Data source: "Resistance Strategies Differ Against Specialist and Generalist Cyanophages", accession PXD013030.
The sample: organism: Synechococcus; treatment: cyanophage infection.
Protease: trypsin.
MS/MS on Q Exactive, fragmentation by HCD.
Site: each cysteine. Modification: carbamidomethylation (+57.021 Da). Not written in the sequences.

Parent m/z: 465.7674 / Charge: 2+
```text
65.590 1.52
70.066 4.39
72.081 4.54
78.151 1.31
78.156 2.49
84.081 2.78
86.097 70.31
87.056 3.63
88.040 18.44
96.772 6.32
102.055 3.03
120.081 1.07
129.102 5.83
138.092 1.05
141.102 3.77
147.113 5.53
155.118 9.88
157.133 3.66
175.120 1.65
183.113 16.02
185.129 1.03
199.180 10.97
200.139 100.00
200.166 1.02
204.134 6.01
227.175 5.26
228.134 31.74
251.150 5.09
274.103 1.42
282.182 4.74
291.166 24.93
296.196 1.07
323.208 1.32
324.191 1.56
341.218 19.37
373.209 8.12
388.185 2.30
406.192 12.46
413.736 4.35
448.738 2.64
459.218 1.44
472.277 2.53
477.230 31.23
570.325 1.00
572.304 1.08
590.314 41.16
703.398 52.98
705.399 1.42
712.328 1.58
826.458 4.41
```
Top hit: NLLIADSGK
Confidence in the match: near certain
Modifications: none; Chemical formula: C40H71N11O14; Mass error: +2.2 ppm; Matched intensity: 83%; Bonds covered: 7 of 8; Observed mass: 929.520 Da
Fragment assignments: 147.113 -> y(1)+ | 204.134 -> y(2)+ | 291.166 -> y(3)+ | 406.192 -> y(4)+ | 477.230 -> y(5)+ | 590.314 -> y(6)+ | 703.398 -> y(7)+ | 228.134 -> b(2)+ | 341.218 -> b(3)+ | 129.102 -> y(1)-H2O+ | 388.185 -> y(4)-H2O+ | 459.218 -> y(5)-H2O+ | 572.304 -> y(6)-H2O+ | 323.208 -> b(3)-H2O+ | 324.191 -> b(3)-NH3+ | 87.056 -> a(1)+ | 200.139 -> a(2)+ | 157.133 -> int(IA-CO) | 185.129 -> int(IA) | 199.180 -> int(LL-CO) | 227.175 -> int(LL) | 274.103 -> int(ADS) | 84.081 -> immonium K-NH3 | 86.097 -> immonium L/I | 88.040 -> immonium D